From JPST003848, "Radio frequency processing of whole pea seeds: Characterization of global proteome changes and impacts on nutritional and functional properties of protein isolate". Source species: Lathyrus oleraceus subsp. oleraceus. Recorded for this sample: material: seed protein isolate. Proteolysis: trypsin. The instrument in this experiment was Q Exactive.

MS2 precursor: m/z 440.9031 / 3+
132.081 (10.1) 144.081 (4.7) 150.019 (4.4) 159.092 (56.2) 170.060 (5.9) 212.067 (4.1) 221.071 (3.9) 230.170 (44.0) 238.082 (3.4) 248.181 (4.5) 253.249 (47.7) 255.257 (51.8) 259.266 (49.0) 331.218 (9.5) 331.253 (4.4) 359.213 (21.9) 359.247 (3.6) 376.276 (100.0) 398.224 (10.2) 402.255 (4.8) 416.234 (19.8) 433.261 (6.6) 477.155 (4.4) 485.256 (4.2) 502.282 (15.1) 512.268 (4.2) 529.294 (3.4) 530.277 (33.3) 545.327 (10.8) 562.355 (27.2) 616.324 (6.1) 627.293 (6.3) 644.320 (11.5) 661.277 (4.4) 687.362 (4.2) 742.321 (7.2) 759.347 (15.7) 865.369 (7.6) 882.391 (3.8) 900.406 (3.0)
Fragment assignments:
376.28 y1
562.36 y2
359.21 b1
416.23 b2
530.28 b3
644.32 b4
759.35 b5
359.25 y1-NH3
545.33 y2-NH3
398.22 b2-H2O
512.27 b3-H2O
627.29 b4-NH3
742.32 b5-NH3
331.22 a1
502.28 a3
616.32 a4
159.09 imm. W
230.17 whole tag
Candidate: (tmt)-EGNNDWK(tmt) (confidence 99%)
Mods: a TMT 6/10/11-plex tag on the N-terminus and a TMT 6/10/11-plex tag on K7
Precursor error: -0.1 ppm
Explained intensity: 63%
Bonds covered: 6 of 6
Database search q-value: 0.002
Measured neutral mass: 1319.687 Da
Order not shown by the fragments: none